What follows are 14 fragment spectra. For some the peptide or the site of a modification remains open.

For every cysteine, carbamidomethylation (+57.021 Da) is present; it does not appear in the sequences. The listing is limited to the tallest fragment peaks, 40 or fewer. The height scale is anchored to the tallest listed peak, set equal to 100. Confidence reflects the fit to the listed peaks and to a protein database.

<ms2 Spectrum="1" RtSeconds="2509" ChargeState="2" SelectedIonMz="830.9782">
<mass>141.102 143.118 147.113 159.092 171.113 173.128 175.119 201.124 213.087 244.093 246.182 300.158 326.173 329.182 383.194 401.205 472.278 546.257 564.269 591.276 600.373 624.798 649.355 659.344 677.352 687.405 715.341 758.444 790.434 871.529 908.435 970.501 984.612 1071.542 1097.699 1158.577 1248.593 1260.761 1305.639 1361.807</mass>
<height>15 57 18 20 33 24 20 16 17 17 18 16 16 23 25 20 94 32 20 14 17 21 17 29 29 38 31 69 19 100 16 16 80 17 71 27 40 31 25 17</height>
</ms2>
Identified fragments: 147.113 [y(1)] | 246.182 [y(2)] | 472.278 [y(4)] | 600.373 [y(5)] | 687.405 [y(6)] | 758.444 [y(7)] | 871.529 [y(8)] | 984.612 [y(9)] | 1097.699 [y(10)] | 1260.761 [y(11)] | 1361.807 [y(12)] | 171.113 [b(2)] | 300.158 [b(3)] | 401.205 [b(4)] | 564.269 [b(5)] | 677.352 [b(6)] | 790.434 [b(7)] | 383.194 [b(4)-H2O] | 546.257 [b(5)-H2O] | 659.344 [b(6)-H2O] | 143.118 [a(2)] | 649.355 [a(6)] | 326.173 [internal PEV]
Sequence: GIETYLIIASKPEVK
Conf.: 99%
Lower-ranked matches: none found
Calculated mass: 1659.9447 Da; Precursor error: -1.7 ppm; Organism: Homo sapiens

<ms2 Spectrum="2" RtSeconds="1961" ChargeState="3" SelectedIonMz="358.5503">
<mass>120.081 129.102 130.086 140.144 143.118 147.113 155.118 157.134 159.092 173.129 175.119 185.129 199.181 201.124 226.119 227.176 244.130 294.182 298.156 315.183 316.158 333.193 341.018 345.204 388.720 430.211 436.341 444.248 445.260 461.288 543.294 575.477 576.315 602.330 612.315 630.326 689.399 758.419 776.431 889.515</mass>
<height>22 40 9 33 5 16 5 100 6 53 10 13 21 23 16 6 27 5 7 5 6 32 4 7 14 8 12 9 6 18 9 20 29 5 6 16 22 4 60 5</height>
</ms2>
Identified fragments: 147.113 [y(1)] | 333.193 [y(2)] | 461.288 [y(3)] | 576.315 [y(4)] | 689.399 [y(5)] | 345.204 [y(5)²⁺] | 776.431 [y(6)] | 388.720 [y(6)²⁺] | 889.515 [y(7)] | 445.260 [y(7)²⁺] | 185.129 [b(2)] | 129.102 [y(1)-H2O] | 130.086 [y(1)-NH3] | 315.183 [y(2)-H2O] | 758.419 [y(6)-H2O] | 157.134 [a(2)] | 173.129 [internal LS-CO] | 199.181 [internal IL-CO] | 201.124 [internal LS] | 227.176 [internal IL] | 244.130 [internal DK] | 430.211 [internal DKW] | 444.248 [internal SLDK] | 543.294 [internal LDKW] | 159.092 [imm(W)]
Sequence: AILSLDKWK
Conf.: 99%
Lower-ranked matches: none found
Calculated mass: 1072.6281 Da; Precursor error: +0.9 ppm; Organism: Homo sapiens

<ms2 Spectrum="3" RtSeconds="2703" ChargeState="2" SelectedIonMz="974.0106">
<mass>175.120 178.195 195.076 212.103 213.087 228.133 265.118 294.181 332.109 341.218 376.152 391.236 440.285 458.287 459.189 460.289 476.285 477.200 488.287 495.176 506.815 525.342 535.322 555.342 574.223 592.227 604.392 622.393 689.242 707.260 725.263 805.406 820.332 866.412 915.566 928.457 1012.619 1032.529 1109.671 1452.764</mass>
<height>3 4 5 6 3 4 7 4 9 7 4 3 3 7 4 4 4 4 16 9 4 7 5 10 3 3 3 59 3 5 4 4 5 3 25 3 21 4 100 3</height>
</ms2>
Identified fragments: 525.342 [y(5)] | 622.393 [y(6)] | 915.566 [y(9)] | 458.287 [y(9)²⁺] | 1012.619 [y(10)] | 506.815 [y(10)²⁺] | 1109.671 [y(11)] | 555.342 [y(11)²⁺] | 725.263 [b(6)] | 213.087 [b(2)-H2O] | 376.152 [b(3)-H2O] | 477.200 [b(4)-H2O] | 592.227 [b(5)-H2O] | 820.332 [b(7)-H2O] | 265.118 [internal TY] | 294.181 [internal PPV] | 332.109 [internal TDD] | 391.236 [internal PPPV] | 476.285 [internal PPPAI] | 488.287 [internal PPPPV] | 495.176 [internal YTDD]
Sequence: ETYTDDLPPPPVPPPAIK
Conf.: 90%
Lower-ranked matches: none found
Calculated mass: 1946.0037 Da; Precursor error: +1.5 ppm; Organism: Homo sapiens

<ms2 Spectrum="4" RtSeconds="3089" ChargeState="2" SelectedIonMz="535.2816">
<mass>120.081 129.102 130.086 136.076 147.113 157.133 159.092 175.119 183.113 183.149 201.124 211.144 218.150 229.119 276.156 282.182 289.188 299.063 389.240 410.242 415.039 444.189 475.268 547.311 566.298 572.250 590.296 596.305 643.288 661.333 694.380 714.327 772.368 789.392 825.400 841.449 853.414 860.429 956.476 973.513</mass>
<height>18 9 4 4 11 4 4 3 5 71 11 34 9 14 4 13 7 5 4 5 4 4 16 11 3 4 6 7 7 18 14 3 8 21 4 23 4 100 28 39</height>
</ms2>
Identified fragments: 147.113 [y(1)] | 276.156 [y(2)] | 389.240 [y(3)] | 547.311 [y(5)] | 694.380 [y(6)] | 841.449 [y(7)] | 956.476 [y(8)] | 229.119 [b(2)] | 129.102 [y(1)-H2O] | 130.086 [y(1)-NH3] | 201.124 [a(2)] | 120.081 [imm(F)]
Sequence: IDFFSALEK
Conf.: 99%
Lower-ranked matches: none found
Calculated mass: 1068.5492 Da; Precursor error: -0.5 ppm; Organism: Homo sapiens

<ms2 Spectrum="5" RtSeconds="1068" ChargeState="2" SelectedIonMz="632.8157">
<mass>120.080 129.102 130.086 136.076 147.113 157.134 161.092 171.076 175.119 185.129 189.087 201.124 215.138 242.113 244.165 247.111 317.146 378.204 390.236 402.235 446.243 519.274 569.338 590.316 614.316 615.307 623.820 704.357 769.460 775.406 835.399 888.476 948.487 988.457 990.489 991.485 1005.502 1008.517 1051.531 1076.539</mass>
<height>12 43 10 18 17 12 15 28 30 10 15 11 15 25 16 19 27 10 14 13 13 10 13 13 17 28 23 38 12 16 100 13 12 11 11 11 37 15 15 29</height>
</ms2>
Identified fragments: 147.113 [y(1)] | 390.236 [y(4)] | 519.274 [y(5)] | 590.316 [y(6)] | 704.357 [y(7)] | 835.399 [y(8)] | 948.487 [y(9)] | 1005.502 [y(10)] | 1076.539 [y(11)] | 189.087 [b(2)] | 317.146 [b(4)] | 129.102 [y(1)-H2O] | 130.086 [y(1)-NH3] | 171.076 [b(2)-H2O] | 242.113 [b(3)-H2O] | 161.092 [a(2)]
Sequence: STAGIMNAEAATK
Conf.: 99%
Lower-ranked matches: none found
Calculated mass: 1263.6129 Da; Precursor error: +3.1 ppm; Organism: Homo sapiens

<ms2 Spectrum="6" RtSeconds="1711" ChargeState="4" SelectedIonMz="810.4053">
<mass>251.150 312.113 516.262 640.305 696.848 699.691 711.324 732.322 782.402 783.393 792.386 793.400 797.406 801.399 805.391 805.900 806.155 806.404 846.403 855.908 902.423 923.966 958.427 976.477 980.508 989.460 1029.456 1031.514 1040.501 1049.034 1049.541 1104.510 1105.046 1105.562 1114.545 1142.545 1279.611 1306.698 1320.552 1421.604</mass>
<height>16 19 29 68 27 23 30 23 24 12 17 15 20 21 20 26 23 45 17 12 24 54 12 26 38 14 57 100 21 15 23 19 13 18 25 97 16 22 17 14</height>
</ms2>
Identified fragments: 797.406 [y(7)] | 1031.514 [y(9)] | 516.262 [y(9)²⁺] | 923.966 [y(16)²⁺] | 980.508 [y(17)²⁺] | 1049.034 [y(18)²⁺] | 699.691 [y(18)³⁺] | 958.427 [b(8)] | 1029.456 [b(9)] | 1142.545 [b(10)] | 1279.611 [b(11)] | 640.305 [b(11)²⁺] | 696.848 [b(12)²⁺] | 976.477 [b(17)²⁺] | 1040.501 [b(18)²⁺] | 846.403 [b(15)-H2O²⁺] | 1114.545 [a(10)] | 805.900 [prec-H2O⁴⁺] | 806.155 [prec-NH3⁴⁺] | 251.150 [internal IH] | 806.404 [prec-NH3⁴⁺ M+1] | 1049.541 [y(18)²⁺ M+1]
Sequence: ERQEEQSAAIHISETLEQKPHFESSTVK
Conf.: 90%
Lower-ranked matches: none found
Calculated mass: 3237.5902 Da; Precursor error: +0.6 ppm; Organism: Homo sapiens

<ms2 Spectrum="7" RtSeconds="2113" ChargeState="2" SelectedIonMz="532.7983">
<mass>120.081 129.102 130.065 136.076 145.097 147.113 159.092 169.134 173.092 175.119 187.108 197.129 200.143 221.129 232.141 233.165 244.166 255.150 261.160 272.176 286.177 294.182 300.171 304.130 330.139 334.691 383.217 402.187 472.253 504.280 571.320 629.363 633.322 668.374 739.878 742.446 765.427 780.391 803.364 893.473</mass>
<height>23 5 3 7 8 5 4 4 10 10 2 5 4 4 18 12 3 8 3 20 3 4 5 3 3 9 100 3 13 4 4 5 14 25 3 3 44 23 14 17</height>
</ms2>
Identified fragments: 175.119 [y(1)] | 472.253 [y(4)] | 571.320 [y(5)] | 668.374 [y(6)] | 334.691 [y(6)²⁺] | 765.427 [y(7)] | 383.217 [y(7)²⁺] | 300.171 [b(2)] | 272.176 [a(2)] | 169.134 [internal PV-CO] | 197.129 [internal PV] | 294.182 [internal PPV] | 159.092 [imm(W)]
Sequence: WLPPVPAER
Conf.: 99%
Lower-ranked matches: none found
Calculated mass: 1063.5815 Da; Precursor error: +0.5 ppm; Organism: Homo sapiens

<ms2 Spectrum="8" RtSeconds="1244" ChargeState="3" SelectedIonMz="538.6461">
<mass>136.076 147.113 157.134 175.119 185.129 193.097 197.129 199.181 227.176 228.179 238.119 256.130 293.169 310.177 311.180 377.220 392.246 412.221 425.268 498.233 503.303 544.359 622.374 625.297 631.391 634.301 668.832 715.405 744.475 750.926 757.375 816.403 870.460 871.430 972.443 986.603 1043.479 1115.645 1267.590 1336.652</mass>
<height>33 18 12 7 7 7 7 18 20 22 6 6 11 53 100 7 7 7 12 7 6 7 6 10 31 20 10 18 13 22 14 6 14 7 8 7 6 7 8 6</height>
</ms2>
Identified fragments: 147.113 [y(1)] | 544.359 [y(4)] | 631.391 [y(5)] | 744.475 [y(6)] | 986.603 [y(8)] | 1115.645 [y(9)] | 622.374 [y(10)²⁺] | 715.405 [y(12)²⁺] | 750.926 [y(13)²⁺] | 185.129 [b(2)] | 757.375 [b(7)] | 870.460 [b(8)] | 157.134 [a(2)]
Sequence: LAGEKEELLSQIRK
Conf.: 99%
Lower-ranked matches: none found
Calculated mass: 1612.9148 Da; Precursor error: +1.0 ppm; Organism: Homo sapiens

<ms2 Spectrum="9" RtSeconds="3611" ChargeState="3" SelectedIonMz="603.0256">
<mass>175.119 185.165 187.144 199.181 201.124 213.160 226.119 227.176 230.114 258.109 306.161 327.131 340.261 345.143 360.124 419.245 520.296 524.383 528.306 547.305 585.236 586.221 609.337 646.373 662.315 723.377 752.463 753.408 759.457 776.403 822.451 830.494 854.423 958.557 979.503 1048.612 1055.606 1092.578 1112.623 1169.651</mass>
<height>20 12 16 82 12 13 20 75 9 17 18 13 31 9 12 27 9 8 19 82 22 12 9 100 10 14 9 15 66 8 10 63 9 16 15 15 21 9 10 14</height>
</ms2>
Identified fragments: 175.119 [y(1)] | 306.161 [y(2)] | 419.245 [y(3)] | 547.305 [y(4)] | 646.373 [y(5)] | 759.457 [y(6)] | 830.494 [y(7)] | 958.557 [y(8)] | 1055.606 [y(9)] | 528.306 [y(9)²⁺] | 1112.623 [y(10)] | 1169.651 [y(11)] | 227.176 [b(2)] | 340.261 [b(3)] | 524.383 [b(5)] | 752.463 [b(8)] | 1048.612 [b(11)] | 199.181 [a(2)] | 185.165 [internal LV-CO] | 213.160 [internal LV] | 226.119 [internal PQ]
Sequence: LIILANGGPQALVQIMR
Conf.: 99%
Lower-ranked matches: none found
Calculated mass: 1806.0550 Da; Precursor error: +0.0 ppm; Organism: Homo sapiens

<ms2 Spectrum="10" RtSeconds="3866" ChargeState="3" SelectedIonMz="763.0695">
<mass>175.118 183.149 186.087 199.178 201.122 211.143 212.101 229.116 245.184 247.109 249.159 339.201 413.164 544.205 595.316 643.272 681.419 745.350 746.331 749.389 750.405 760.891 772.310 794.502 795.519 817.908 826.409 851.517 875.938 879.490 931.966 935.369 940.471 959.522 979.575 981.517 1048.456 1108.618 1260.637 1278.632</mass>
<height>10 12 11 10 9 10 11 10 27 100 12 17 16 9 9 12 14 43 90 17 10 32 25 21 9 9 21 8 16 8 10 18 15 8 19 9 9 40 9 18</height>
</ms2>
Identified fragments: 245.184 [y(2)] | 681.419 [b(6)] | 794.502 [b(7)] | 851.517 [b(8)] | 979.575 [b(9)] | 1108.618 [b(10)] | 760.891 [b(14)²⁺] | 826.409 [b(15)²⁺] | 875.938 [b(16)²⁺] | 940.471 [b(17)²⁺] | 413.164 [internal EPDA]
Sequence: KTPIQILGQEPDAEMVEYLI
Conf.: 90%
Lower-ranked matches: none found
Calculated mass: 2286.1817 Da; Precursor error: +2.2 ppm; Organism: Homo sapiens

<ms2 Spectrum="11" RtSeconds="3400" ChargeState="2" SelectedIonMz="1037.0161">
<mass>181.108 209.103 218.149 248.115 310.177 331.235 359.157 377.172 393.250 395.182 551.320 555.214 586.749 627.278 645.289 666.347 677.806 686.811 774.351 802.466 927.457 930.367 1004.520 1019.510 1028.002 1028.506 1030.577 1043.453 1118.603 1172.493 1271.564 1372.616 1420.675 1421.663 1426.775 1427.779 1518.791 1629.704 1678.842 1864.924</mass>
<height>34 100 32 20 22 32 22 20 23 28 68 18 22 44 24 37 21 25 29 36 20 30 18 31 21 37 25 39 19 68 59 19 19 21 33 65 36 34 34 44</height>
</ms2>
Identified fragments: 218.149 [y(2)] | 331.235 [y(3)] | 802.466 [y(7)] | 1030.577 [y(9)] | 1678.842 [y(15)] | 1864.924 [y(16)] | 209.103 [b(2)] | 395.182 [b(3)] | 555.214 [b(4)] | 930.367 [b(8)] | 1043.453 [b(9)] | 1172.493 [b(10)] | 586.749 [b(10)²⁺] | 1271.564 [b(11)] | 1372.616 [b(12)] | 686.811 [b(12)²⁺] | 1629.704 [b(14)] | 377.172 [b(3)-H2O] | 627.278 [b(11)-H2O²⁺] | 677.806 [b(12)-H2O²⁺] | 181.108 [a(2)] | 1028.002 [prec-H2O²⁺] | 1028.506 [prec-NH3²⁺] | 359.157 [internal TEQ]
Sequence: HAWCGGNFLEVTEQILAK
Conf.: 99%
Lower-ranked matches: none found
Calculated mass: 2072.0149 Da; Precursor error: +1.3 ppm; Organism: Homo sapiens

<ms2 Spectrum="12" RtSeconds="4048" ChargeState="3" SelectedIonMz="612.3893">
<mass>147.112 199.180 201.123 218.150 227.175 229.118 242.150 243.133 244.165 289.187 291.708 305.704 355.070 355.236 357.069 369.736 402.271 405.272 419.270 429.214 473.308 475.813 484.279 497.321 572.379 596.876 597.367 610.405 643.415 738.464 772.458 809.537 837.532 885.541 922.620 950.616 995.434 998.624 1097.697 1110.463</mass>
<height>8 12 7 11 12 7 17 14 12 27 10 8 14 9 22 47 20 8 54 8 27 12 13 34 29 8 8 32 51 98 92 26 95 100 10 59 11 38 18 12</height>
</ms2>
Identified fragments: 147.112 [y(1)] | 218.150 [y(2)] | 289.187 [y(3)] | 402.271 [y(4)] | 473.308 [y(5)] | 572.379 [y(6)] | 643.415 [y(7)] | 772.458 [y(8)] | 885.541 [y(9)] | 998.624 [y(10)] | 1097.697 [y(11)] | 497.321 [b(5)] | 610.405 [b(6)] | 305.704 [b(6)²⁺] | 738.464 [b(7)] | 369.736 [b(7)²⁺] | 837.532 [b(8)] | 419.270 [b(8)²⁺] | 950.616 [b(9)] | 475.813 [b(9)²⁺] | 596.876 [b(11)²⁺] | 201.123 [y(2)-NH3] | 809.537 [a(8)] | 922.620 [a(9)] | 199.180 [internal II-CO] | 227.175 [internal II] | 242.150 [internal IQ] | 243.133 [internal LE] | 355.236 [internal IIQ]
Sequence: VRAGIIQVLLEAVAIAAK
Conf.: 99%
Lower-ranked matches: none found
Calculated mass: 1834.1404 Da; Precursor error: +3.1 ppm; Organism: Homo sapiens

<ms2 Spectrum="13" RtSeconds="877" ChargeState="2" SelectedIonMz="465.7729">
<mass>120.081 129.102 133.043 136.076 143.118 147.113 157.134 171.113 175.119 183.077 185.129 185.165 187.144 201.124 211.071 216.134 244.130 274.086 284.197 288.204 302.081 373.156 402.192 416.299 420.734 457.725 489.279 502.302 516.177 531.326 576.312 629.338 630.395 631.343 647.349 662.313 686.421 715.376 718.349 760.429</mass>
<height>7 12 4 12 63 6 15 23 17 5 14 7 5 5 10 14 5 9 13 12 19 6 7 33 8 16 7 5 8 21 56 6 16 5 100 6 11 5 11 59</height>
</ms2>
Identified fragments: 175.119 [y(1)] | 288.204 [y(2)] | 531.326 [y(4)] | 630.395 [y(5)]
Sequence: NVSVKDIR
Conf.: 75%
Lower-ranked matches: none found

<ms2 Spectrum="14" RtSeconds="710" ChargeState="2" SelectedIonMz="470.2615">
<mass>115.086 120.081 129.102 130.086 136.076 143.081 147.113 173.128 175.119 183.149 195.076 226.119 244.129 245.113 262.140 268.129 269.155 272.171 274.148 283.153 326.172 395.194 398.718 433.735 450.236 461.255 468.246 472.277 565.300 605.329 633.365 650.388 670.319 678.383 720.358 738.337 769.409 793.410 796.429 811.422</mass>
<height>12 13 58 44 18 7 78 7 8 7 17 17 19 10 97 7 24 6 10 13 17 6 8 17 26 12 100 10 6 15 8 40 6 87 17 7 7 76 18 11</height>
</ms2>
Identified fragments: 147.113 [y(1)] | 472.277 [y(4)] | 143.081 [b(2)] | 468.246 [b(5)] | 793.410 [b(8)] | 129.102 [y(1)-H2O] | 130.086 [y(1)-NH3] | 450.236 [b(5)-H2O] | 115.086 [a(2)] | 461.255 [prec-H2O²⁺] | 326.172 [internal PDL]
Sequence: AAPDLLDPK
Conf.: 30%
Lower-ranked matches: none found

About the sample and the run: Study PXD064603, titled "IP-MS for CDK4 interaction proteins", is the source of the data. Derived from Homo sapiens. Sample conditions: strain: HEK-293T; material: cells; genotype: Flag empty vector; treatment: anti-Flag immunoprecipitation; time: 48 h after transfection; extract: Flag M2-agarose pull-down, SDS-PAGE. The proteins were cleaved with trypsin. Fragmentation: HCD; instrument: Orbitrap Fusion Lumos.